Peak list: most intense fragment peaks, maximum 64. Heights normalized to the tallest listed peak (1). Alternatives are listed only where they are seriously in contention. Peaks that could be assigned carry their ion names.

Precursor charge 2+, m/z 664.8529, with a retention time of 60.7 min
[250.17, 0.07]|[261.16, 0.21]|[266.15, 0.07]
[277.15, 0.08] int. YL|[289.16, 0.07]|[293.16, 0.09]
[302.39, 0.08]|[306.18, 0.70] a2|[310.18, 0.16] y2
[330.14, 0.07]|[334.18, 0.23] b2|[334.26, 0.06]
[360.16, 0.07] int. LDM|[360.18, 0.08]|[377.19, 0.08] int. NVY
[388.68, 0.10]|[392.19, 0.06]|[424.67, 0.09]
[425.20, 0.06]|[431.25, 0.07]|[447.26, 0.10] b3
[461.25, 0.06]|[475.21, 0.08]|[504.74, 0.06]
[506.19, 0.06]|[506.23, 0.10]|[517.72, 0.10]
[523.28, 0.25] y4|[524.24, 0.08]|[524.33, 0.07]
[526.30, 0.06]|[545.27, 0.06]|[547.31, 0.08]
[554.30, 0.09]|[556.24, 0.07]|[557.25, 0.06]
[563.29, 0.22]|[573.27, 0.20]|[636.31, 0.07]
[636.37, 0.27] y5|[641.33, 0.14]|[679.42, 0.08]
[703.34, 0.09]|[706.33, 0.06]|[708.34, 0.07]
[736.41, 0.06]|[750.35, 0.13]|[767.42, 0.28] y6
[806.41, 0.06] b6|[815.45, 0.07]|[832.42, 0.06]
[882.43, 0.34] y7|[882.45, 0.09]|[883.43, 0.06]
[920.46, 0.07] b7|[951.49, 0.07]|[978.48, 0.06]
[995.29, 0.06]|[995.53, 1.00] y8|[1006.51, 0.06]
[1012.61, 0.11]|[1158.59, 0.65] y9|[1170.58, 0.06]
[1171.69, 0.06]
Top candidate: [Carbamidomethyl]-IYLDMLNVYK (80%)

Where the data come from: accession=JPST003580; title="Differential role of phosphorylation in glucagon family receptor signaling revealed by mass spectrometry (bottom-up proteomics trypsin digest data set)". The specimen is from Homo sapiens. Conditions of this sample: strain: FreeStyle 293-F; material: cells; treatment: vehicle (DMSO); time: 10 min. Protease: trypsin.